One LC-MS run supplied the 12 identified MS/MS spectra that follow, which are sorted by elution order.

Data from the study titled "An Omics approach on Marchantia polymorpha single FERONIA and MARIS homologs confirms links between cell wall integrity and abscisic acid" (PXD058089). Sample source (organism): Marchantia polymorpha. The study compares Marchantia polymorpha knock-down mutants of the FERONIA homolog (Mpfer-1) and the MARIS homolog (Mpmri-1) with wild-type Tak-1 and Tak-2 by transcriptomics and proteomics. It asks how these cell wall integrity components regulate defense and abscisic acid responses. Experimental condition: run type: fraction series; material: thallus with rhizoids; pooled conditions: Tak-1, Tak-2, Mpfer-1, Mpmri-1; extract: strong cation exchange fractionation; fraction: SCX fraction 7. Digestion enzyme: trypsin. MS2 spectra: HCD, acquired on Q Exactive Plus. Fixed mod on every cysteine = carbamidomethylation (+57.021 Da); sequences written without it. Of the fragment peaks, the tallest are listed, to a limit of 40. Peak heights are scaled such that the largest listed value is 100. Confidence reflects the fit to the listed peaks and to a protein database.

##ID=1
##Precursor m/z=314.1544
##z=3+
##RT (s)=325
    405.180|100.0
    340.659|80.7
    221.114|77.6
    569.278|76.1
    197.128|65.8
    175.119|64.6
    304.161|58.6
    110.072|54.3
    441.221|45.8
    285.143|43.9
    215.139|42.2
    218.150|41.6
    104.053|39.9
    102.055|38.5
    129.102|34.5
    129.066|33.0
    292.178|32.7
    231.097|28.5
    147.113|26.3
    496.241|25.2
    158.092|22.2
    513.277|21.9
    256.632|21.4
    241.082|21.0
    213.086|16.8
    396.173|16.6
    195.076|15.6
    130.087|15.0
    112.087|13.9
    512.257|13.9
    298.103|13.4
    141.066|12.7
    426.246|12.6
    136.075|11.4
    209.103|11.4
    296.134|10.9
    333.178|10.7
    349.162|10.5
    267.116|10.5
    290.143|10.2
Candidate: LEEGAHER (confidence 0.99)
Monoisotopic mass: 939.4410 Da; Taxon: Marchantia polymorpha
Annotated peaks:
| m/z | ion |
|---|---|
| 175.119 | y1+ |
| 304.161 | y2+ |
| 441.221 | y3+ |
| 221.114 | y3++ |
| 512.257 | y4+ |
| 256.632 | y4++ |
| 569.278 | y5+ |
| 285.143 | y5++ |
| 158.092 | y1-NH3+ |
| 340.659 | y6-H2O++ |
| 405.180 | y7-H2O++ |
| 215.139 | a2+ |
| 129.066 | GA internal |
| 209.103 | AH internal |
| 102.055 | immonium E |
| 110.072 | immonium H |
| 112.087 | immonium R-NH3 |

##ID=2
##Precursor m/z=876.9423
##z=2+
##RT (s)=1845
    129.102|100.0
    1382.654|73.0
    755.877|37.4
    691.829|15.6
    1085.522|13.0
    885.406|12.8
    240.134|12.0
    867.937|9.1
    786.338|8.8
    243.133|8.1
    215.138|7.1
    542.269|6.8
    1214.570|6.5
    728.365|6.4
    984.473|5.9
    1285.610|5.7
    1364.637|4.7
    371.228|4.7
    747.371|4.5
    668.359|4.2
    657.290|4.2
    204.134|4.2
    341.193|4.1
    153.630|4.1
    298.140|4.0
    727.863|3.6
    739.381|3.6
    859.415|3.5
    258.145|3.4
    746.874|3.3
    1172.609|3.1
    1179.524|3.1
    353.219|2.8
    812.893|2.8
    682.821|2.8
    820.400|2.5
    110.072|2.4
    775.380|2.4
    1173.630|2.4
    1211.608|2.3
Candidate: LEKPAETVVEDNSHGK (confidence 0.99)
Monoisotopic mass: 1751.8690 Da
Annotated peaks:
| m/z | ion |
|---|---|
| 204.134 | y2+ |
| 341.193 | y3+ |
| 542.269 | y5+ |
| 657.290 | y6+ |
| 786.338 | y7+ |
| 885.406 | y8+ |
| 984.473 | y9+ |
| 1085.522 | y10+ |
| 1214.570 | y11+ |
| 1285.610 | y12+ |
| 1382.654 | y13+ |
| 691.829 | y13++ |
| 755.877 | y14++ |
| 820.400 | y15++ |
| 243.133 | b2+ |
| 371.228 | b3+ |
| 668.359 | b6+ |
| 1211.608 | b11+ |
| 775.380 | b14++ |
| 129.102 | y1-H2O+ |
| 1364.637 | y13-H2O+ |
| 682.821 | y13-H2O++ |
| 746.874 | y14-H2O++ |
| 747.371 | y14-NH3++ |
| 353.219 | b3-H2O+ |
| 215.138 | a2+ |
| 867.937 | parent-H2O++ |
| 240.134 | EK-H2O internal |
| 258.145 | EK internal |
| 298.140 | PAE internal |
| 110.072 | immonium H |

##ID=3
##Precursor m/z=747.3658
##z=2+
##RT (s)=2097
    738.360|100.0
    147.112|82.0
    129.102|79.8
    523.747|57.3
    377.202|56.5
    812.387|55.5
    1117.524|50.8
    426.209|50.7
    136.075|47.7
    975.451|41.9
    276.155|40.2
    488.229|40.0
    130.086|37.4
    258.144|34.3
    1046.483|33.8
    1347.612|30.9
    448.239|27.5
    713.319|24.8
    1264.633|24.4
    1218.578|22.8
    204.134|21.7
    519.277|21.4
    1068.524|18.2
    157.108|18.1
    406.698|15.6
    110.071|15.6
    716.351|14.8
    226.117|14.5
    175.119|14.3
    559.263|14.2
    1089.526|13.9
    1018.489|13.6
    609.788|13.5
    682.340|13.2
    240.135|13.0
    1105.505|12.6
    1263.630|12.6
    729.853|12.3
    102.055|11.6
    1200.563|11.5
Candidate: RPGDASEVYAATEK (confidence 0.99)
Monoisotopic mass: 1492.7158 Da
Annotated peaks:
| m/z | ion |
|---|---|
| 147.112 | y1+ |
| 276.155 | y2+ |
| 377.202 | y3+ |
| 448.239 | y4+ |
| 519.277 | y5+ |
| 682.340 | y6+ |
| 1068.524 | y10+ |
| 426.209 | b4+ |
| 713.319 | b7+ |
| 812.387 | b8+ |
| 406.698 | b8++ |
| 975.451 | b9+ |
| 488.229 | b9++ |
| 1046.483 | b10+ |
| 523.747 | b10++ |
| 1117.524 | b11+ |
| 559.263 | b11++ |
| 1218.578 | b12+ |
| 609.788 | b12++ |
| 1347.612 | b13+ |
| 129.102 | y1-H2O+ |
| 130.086 | y1-NH3+ |
| 258.144 | y2-H2O+ |
| 1200.563 | b12-H2O+ |
| 1018.489 | a10+ |
| 1089.526 | a11+ |
| 738.360 | parent-H2O++ |
| 102.055 | immonium E |
| 136.075 | immonium Y |

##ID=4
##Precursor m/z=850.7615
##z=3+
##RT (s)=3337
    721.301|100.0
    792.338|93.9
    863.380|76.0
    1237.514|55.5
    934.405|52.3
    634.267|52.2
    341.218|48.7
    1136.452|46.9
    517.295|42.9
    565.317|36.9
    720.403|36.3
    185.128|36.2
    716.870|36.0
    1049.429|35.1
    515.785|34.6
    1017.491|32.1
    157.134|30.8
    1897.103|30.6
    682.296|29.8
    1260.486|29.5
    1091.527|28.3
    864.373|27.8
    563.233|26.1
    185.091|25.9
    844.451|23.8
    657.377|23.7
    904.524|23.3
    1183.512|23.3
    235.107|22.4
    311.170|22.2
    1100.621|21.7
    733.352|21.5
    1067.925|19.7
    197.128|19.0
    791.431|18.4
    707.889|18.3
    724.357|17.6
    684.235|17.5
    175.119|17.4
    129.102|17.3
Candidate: IAPSPNKPVPVNVTSDAAASANCNR (confidence 0.99)
Monoisotopic mass: 2549.2656 Da
Annotated peaks:
| m/z | ion |
|---|---|
| 175.119 | y1+ |
| 563.233 | y4+ |
| 634.267 | y5+ |
| 721.301 | y6+ |
| 792.338 | y7+ |
| 863.380 | y8+ |
| 934.405 | y9+ |
| 1049.429 | y10+ |
| 1136.452 | y11+ |
| 1237.514 | y12+ |
| 1091.527 | y21++ |
| 185.128 | b2+ |
| 904.524 | b9+ |
| 1100.621 | b11+ |
| 657.377 | b13++ |
| 707.889 | b14++ |
| 844.451 | b17++ |
| 157.134 | a2+ |
| 185.091 | PS internal |
| 197.128 | PV internal |
| 311.170 | PVN internal |

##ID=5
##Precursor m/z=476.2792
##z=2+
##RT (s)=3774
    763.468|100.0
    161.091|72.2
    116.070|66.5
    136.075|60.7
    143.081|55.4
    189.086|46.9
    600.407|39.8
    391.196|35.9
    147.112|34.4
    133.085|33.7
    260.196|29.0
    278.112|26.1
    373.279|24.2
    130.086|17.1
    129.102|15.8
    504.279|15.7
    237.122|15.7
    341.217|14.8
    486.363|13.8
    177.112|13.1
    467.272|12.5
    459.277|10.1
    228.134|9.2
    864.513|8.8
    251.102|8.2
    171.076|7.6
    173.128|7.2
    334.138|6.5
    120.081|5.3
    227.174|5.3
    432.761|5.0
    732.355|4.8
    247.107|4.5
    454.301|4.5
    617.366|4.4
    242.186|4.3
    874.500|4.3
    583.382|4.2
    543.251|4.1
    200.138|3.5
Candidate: STYNILLK (confidence 0.99)
Monoisotopic mass: 950.5437 Da; Taxon: Marchantia polymorpha
Annotated peaks:
| m/z | ion |
|---|---|
| 147.112 | y1+ |
| 260.196 | y2+ |
| 373.279 | y3+ |
| 486.363 | y4+ |
| 600.407 | y5+ |
| 763.468 | y6+ |
| 864.513 | y7+ |
| 432.761 | y7++ |
| 189.086 | b2+ |
| 129.102 | y1-H2O+ |
| 130.086 | y1-NH3+ |
| 242.186 | y2-H2O+ |
| 583.382 | y5-NH3+ |
| 171.076 | b2-H2O+ |
| 334.138 | b3-H2O+ |
| 161.091 | a2+ |
| 467.272 | parent-H2O++ |
| 200.138 | NI-CO internal |
| 227.174 | IL internal |
| 228.134 | NI internal |
| 278.112 | YN internal |
| 341.217 | NIL internal |
| 391.196 | YNI internal |
| 454.301 | NILL internal |
| 504.279 | YNIL internal |
| 136.075 | immonium Y |

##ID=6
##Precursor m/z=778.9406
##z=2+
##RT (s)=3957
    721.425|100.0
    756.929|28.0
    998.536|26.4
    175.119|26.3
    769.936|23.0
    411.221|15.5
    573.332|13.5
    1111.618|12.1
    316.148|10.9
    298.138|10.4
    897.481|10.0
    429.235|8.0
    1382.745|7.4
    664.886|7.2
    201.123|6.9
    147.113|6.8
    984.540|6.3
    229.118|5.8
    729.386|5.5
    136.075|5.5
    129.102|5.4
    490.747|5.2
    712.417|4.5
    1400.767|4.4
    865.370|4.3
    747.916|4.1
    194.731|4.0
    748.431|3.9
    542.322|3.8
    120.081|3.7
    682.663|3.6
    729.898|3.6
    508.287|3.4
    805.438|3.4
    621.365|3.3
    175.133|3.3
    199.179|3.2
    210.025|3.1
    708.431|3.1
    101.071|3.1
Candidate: DLSLITGQRPVTTR (confidence 0.99)
Monoisotopic mass: 1555.8682 Da; Taxon: Marchantia polymorpha
Annotated peaks:
| m/z | ion |
|---|---|
| 175.119 | y1+ |
| 573.332 | y5+ |
| 508.287 | y9++ |
| 621.365 | y11++ |
| 664.886 | y12++ |
| 721.425 | y13++ |
| 229.118 | b2+ |
| 316.148 | b3+ |
| 429.235 | b4+ |
| 542.322 | b5+ |
| 984.540 | b9+ |
| 1382.745 | b13+ |
| 712.417 | y6-NH3+ |
| 897.481 | y8-NH3+ |
| 998.536 | y9-NH3+ |
| 1111.618 | y10-NH3+ |
| 298.138 | b3-H2O+ |
| 411.221 | b4-H2O+ |
| 201.123 | a2+ |
| 769.936 | parent-H2O++ |
| 101.071 | immonium Q |

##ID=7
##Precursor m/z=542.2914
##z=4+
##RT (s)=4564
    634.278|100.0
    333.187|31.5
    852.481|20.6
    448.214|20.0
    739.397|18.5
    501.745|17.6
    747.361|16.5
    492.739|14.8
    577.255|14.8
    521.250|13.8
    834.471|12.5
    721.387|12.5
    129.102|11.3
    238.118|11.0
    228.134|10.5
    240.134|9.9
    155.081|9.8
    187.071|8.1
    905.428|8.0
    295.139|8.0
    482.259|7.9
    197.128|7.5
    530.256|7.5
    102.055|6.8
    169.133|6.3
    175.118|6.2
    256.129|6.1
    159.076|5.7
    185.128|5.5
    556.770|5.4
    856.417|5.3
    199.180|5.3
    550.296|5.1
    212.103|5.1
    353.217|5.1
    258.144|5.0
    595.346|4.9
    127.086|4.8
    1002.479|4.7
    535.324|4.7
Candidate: EKPVVGEIIAAGPGTIGEDGTR (confidence 0.99)
Monoisotopic mass: 2165.1328 Da; Taxon: Marchantia polymorpha
Annotated peaks:
| m/z | ion |
|---|---|
| 175.118 | y1+ |
| 333.187 | y3+ |
| 448.214 | y4+ |
| 577.255 | y5+ |
| 634.278 | y6+ |
| 747.361 | y7+ |
| 905.428 | y9+ |
| 1002.479 | y10+ |
| 501.745 | y10++ |
| 530.256 | y11++ |
| 258.144 | b2+ |
| 739.397 | b7+ |
| 852.481 | b8+ |
| 492.739 | y10-H2O++ |
| 521.250 | y11-H2O++ |
| 556.770 | y12-H2O++ |
| 240.134 | b2-H2O+ |
| 535.324 | b5-H2O+ |
| 721.387 | b7-H2O+ |
| 834.471 | b8-H2O+ |
| 102.055 | a1+ |
| 127.086 | GP-CO internal |
| 155.081 | GP internal |
| 159.076 | GT internal |
| 169.133 | PV-CO internal |
| 185.128 | IA internal |
| 187.071 | GE internal |
| 197.128 | PV internal |
| 212.103 | GPG internal |
| 238.118 | PGT-H2O internal |
| 256.129 | PGT internal |
| 353.217 | PVVG internal |
| 482.259 | PVVGE internal |
| 595.346 | PVVGEI internal |

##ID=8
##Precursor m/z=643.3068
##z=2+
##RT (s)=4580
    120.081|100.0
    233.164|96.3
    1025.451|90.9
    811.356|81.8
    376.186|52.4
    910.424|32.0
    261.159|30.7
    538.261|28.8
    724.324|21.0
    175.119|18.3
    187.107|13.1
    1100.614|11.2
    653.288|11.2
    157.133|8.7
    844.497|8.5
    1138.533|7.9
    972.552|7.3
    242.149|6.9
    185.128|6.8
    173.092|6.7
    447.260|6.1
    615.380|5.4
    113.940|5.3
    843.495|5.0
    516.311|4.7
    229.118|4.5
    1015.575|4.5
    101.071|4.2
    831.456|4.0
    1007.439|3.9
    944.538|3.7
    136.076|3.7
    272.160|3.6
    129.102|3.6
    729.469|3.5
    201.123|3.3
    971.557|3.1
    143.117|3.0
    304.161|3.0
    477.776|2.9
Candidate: FLDVSADSFER (confidence 0.99)
Monoisotopic mass: 1284.5986 Da; Taxon: Marchantia polymorpha
Annotated peaks:
| m/z | ion |
|---|---|
| 175.119 | y1+ |
| 304.161 | y2+ |
| 538.261 | y4+ |
| 653.288 | y5+ |
| 724.324 | y6+ |
| 811.356 | y7+ |
| 910.424 | y8+ |
| 1025.451 | y9+ |
| 1138.533 | y10+ |
| 261.159 | b2+ |
| 376.186 | b3+ |
| 1007.439 | y9-H2O+ |
| 233.164 | a2+ |
| 187.107 | VS internal |
| 201.123 | LD-CO internal |
| 229.118 | LD internal |
| 120.081 | immonium F |

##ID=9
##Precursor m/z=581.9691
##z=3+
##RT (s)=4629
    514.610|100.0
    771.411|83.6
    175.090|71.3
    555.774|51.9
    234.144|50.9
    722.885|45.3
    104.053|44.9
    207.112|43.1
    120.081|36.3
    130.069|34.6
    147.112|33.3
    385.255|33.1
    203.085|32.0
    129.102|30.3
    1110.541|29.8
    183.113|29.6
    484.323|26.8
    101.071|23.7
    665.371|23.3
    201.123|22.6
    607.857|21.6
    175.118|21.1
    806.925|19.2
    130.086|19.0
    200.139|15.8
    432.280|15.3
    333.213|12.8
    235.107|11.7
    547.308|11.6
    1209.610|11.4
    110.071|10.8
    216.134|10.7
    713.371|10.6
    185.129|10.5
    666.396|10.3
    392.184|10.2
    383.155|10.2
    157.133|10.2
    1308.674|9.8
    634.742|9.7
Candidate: MAPDDDRLALVDVVSK (confidence 0.99)
Monoisotopic mass: 1742.8873 Da; Taxon: Marchantia polymorpha
Annotated peaks:
| m/z | ion |
|---|---|
| 147.112 | y1+ |
| 234.144 | y2+ |
| 333.213 | y3+ |
| 432.280 | y4+ |
| 547.308 | y5+ |
| 607.857 | y11++ |
| 665.371 | y12++ |
| 722.885 | y13++ |
| 771.411 | y14++ |
| 514.610 | y14+++ |
| 806.925 | y15++ |
| 203.085 | b2+ |
| 129.102 | y1-H2O+ |
| 130.086 | y1-NH3+ |
| 216.134 | y2-H2O+ |
| 175.090 | a2+ |
| 157.133 | LA-CO internal |
| 185.129 | LA internal |
| 104.053 | immonium M |

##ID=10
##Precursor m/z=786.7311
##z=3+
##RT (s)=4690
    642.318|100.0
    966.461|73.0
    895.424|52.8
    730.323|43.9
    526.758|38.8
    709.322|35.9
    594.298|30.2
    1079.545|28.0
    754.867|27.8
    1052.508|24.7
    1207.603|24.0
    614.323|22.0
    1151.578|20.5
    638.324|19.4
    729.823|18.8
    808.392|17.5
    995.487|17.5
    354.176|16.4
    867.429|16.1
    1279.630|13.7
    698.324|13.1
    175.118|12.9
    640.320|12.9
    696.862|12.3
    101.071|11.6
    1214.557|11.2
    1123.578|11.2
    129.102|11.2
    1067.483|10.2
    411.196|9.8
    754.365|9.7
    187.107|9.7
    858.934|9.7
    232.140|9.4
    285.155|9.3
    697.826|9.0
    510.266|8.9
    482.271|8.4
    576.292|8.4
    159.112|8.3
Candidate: DRAEGIPGAQGVQIASVDSFQGR (confidence 0.99)
Monoisotopic mass: 2357.1724 Da
Annotated peaks:
| m/z | ion |
|---|---|
| 175.118 | y1+ |
| 232.140 | y2+ |
| 594.298 | y5+ |
| 709.322 | y6+ |
| 808.392 | y7+ |
| 895.424 | y8+ |
| 966.461 | y9+ |
| 1079.545 | y10+ |
| 1207.603 | y11+ |
| 858.934 | y17++ |
| 642.318 | b6+ |
| 867.429 | b9+ |
| 995.487 | b10+ |
| 1052.508 | b11+ |
| 526.758 | b11++ |
| 1151.578 | b12+ |
| 576.292 | b12++ |
| 1279.630 | b13+ |
| 640.320 | b13++ |
| 696.862 | b14++ |
| 614.323 | a6+ |
| 1123.578 | a12+ |
| 159.112 | SV-CO internal |
| 187.107 | SV internal |
| 285.155 | QGV internal |
| 354.176 | PGAQ internal |
| 411.196 | PGAQG internal |
| 510.266 | PGAQGV internal |
| 101.071 | immonium Q |

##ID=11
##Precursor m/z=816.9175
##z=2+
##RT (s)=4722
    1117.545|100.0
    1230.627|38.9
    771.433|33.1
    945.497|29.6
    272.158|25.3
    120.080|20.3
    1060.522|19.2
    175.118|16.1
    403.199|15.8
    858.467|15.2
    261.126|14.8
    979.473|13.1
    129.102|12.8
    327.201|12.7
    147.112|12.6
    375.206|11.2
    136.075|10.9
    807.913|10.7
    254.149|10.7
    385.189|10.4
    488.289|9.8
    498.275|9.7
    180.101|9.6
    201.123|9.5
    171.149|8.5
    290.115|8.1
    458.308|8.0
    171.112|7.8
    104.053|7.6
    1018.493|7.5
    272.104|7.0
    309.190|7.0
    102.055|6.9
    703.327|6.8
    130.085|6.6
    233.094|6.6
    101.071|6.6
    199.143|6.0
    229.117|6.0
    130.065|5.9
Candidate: LGTMLGDSSPSEGLLR (confidence 0.99)
Monoisotopic mass: 1631.8189 Da
Annotated peaks:
| m/z | ion |
|---|---|
| 175.118 | y1+ |
| 458.308 | y4+ |
| 771.433 | y7+ |
| 858.467 | y8+ |
| 945.497 | y9+ |
| 1060.522 | y10+ |
| 1117.545 | y11+ |
| 1230.627 | y12+ |
| 171.112 | b2+ |
| 272.158 | b3+ |
| 403.199 | b4+ |
| 254.149 | b3-H2O+ |
| 385.189 | b4-H2O+ |
| 498.275 | b5-H2O+ |
| 375.206 | a4+ |
| 807.913 | parent-H2O++ |
| 233.094 | TM internal |
| 272.104 | GTM-H2O internal |
| 290.115 | GTM internal |
| 102.055 | immonium E |
| 104.053 | immonium M |

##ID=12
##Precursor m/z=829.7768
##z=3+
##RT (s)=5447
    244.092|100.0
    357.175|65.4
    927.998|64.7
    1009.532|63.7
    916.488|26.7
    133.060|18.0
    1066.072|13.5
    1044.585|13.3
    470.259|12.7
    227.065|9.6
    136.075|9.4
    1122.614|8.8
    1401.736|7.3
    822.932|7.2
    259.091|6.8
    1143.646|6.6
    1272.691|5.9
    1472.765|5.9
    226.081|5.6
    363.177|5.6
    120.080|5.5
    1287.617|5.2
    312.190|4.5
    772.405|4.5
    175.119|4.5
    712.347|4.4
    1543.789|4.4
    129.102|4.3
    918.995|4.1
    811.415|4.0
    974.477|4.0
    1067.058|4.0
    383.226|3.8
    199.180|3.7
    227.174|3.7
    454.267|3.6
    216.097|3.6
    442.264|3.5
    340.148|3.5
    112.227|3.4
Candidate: DQLIYPLTAAEEVKPLTIEGMR (confidence 0.99)
Monoisotopic mass: 2486.3091 Da
Annotated peaks:
| m/z | ion |
|---|---|
| 175.119 | y1+ |
| 363.177 | y3+ |
| 916.488 | y8+ |
| 1044.585 | y9+ |
| 1143.646 | y10+ |
| 1272.691 | y11+ |
| 1401.736 | y12+ |
| 1472.765 | y13+ |
| 772.405 | y14++ |
| 822.932 | y15++ |
| 927.998 | y17++ |
| 1009.532 | y18++ |
| 1066.072 | y19++ |
| 1122.614 | y20++ |
| 244.092 | b2+ |
| 357.175 | b3+ |
| 470.259 | b4+ |
| 918.995 | y17-H2O++ |
| 226.081 | b2-H2O+ |
| 227.065 | b2-NH3+ |
| 340.148 | b3-NH3+ |
| 216.097 | a2+ |
| 442.264 | a4+ |
| 199.180 | LI-CO internal |
| 227.174 | LI internal |
| 259.091 | EE internal |
| 312.190 | PLT internal |
| 383.226 | PLTA internal |
| 454.267 | EVKP internal |
| 136.075 | immonium Y |